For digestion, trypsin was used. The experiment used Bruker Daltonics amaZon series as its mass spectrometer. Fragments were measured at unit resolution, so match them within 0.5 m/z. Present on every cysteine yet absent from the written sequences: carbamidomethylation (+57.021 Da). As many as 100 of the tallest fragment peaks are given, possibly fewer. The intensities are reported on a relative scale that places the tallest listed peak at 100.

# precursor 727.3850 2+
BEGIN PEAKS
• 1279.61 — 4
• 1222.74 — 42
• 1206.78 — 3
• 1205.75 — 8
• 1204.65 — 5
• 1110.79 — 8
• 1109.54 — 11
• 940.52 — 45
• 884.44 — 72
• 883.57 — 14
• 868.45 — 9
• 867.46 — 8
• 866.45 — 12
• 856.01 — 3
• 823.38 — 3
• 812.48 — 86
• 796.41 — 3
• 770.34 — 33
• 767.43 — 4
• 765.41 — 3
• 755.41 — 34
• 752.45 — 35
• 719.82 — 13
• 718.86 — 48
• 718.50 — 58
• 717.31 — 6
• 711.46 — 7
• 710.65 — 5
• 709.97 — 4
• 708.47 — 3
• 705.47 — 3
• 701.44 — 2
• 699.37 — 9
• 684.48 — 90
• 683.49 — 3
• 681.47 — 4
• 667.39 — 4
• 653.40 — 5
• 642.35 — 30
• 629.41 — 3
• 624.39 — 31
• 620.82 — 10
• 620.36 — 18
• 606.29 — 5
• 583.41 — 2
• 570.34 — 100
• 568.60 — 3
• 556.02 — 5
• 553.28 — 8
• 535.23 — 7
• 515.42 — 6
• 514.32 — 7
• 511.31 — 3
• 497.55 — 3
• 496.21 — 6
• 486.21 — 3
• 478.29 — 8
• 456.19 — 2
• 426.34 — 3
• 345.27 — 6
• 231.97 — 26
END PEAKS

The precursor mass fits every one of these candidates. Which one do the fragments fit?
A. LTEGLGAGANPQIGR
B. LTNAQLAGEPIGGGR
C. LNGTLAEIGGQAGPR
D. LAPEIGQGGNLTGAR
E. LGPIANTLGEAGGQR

Candidate A. Per candidate, the matched b and y ions number 19 for A, 5 for B, 9 for C, 2 for D and 3 for E.

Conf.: 0.99
Interpreted peaks: 231.97 = y2, 345.27 = y3, 456.19 = y4-NH3, 486.21 = a5, 496.21 = b5-H2O, 514.32 = b5, 570.34 = y5, 620.36 = y13^2+, 624.39 = b7-H2O, 642.35 = b7, 667.39 = y6-NH3, 681.47 = b8-H2O, 684.48 = y6, 699.37 = b8, 718.50 = prec-H2O^2+, 752.45 = b9-H2O, 755.41 = y7, 770.34 = b9, 812.48 = y8, 866.45 = b10-H2O or y9-NH3, 883.57 = y9, 884.44 = b10, 940.52 = y10, 1109.54 = b12, 1110.79 = y12, 1204.65 = b13-H2O, 1205.75 = b13-NH3, 1206.78 = b13-NH3 iso1, 1222.74 = b13, 1279.61 = b14